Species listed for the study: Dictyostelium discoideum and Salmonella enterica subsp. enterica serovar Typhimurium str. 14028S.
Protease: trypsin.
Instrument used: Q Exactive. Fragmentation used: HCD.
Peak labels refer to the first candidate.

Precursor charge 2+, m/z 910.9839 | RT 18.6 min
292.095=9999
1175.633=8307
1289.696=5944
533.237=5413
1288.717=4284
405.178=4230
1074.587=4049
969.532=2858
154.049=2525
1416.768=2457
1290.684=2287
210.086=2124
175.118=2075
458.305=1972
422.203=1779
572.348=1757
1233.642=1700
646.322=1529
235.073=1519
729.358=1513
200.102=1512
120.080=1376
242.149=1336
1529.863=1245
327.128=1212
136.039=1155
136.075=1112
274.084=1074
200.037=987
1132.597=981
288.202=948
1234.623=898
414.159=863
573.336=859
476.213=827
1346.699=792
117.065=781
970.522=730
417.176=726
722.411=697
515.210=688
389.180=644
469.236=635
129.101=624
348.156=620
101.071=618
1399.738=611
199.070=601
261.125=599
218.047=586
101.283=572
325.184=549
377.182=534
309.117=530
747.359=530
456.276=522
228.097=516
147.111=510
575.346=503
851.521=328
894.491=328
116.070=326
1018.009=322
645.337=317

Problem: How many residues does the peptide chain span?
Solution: Number of residues: 15.

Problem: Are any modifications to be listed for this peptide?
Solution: Yes, the peptide bears carbamidomethylation on the N-terminus and oxidation on M2.

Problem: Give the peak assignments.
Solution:
101.07 → imm Q
117.07 → a1
136.08 → imm Y
175.12 → y1
228.10 → b2-CH4SO
242.15 → int LQ
261.13 → int M(+15.99)L
274.08 → b2-H2O
288.20 → y2
292.10 → b2
377.18 → a3
389.18 → int M(+15.99)LQ
405.18 → b3
456.28 → int LQIT
458.31 → y4
469.24 → b4-CH4SO
533.24 → b4
572.35 → y5
646.32 → b5
729.36 → b6-H2O
747.36 → b6
894.49 → y8-NH3
1074.59 → y9
1175.63 → y10
1288.72 → y11
1399.74 → y12-NH3
1416.77 → y12
1529.86 → y13

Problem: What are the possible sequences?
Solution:
1. (+57.02)-SM(+15.99)LQITYPLENGIIR, 0.90

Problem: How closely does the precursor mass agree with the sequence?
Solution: By calculation the m/z is 910.9824, which means an error of +1.7 ppm.

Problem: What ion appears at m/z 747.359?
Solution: The signal at m/z 747.359 is annotated b6: the first 6 residues (SMLQIT), charge 1+.